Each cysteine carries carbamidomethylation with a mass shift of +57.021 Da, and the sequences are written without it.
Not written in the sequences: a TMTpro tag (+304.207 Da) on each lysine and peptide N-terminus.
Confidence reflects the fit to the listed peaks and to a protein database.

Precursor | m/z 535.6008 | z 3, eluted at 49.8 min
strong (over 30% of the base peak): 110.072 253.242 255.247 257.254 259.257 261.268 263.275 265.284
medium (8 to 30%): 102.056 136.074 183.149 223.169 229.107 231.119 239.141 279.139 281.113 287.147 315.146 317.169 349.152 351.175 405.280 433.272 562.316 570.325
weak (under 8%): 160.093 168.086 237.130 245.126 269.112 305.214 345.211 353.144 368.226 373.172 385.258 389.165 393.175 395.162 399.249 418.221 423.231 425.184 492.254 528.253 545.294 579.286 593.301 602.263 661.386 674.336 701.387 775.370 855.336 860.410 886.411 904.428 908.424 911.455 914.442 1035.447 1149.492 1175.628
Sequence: QHMETECPLR, 0.99
Molecular formula: C60[13C]7H110N18[15N]2O21S2 | Calculated monoisotopic mass: 1603.7771 Da | Matched intensity: 22% | Backbone bonds with an ion: 7 of 9 | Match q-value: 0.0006 | Measured neutral mass: 1603.781 Da
Marked peaks:
- 110.072: imm H
- 433.272: b1
- 102.056: imm E
- 570.325: b2
- 405.280: a1
- 305.214: cleaved tag
- 1035.447: y8
- 904.428: y7
- 545.294: y4
- 886.411: y7-H2O
- 775.370: y6
- 385.258: y3
- 368.226: y3-NH3
- 674.336: y5
- 528.253: y4-NH3
- 914.442: b5-NH3
- 602.263: b7-NH3²⁺

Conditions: This sample is of Cricetulus griseus origin. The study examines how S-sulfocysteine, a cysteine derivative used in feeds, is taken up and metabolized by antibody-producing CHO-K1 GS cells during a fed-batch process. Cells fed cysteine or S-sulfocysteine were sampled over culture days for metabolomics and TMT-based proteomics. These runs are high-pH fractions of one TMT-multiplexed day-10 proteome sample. Conditions of this sample: run type: fraction series; strain: CHO-K1 GS; material: cells; extract: tryptic peptides, high pH reversed-phase fraction; fraction: fraction 1. Digestion of the proteins employed trypsin. Data were collected on timsTOF Pro.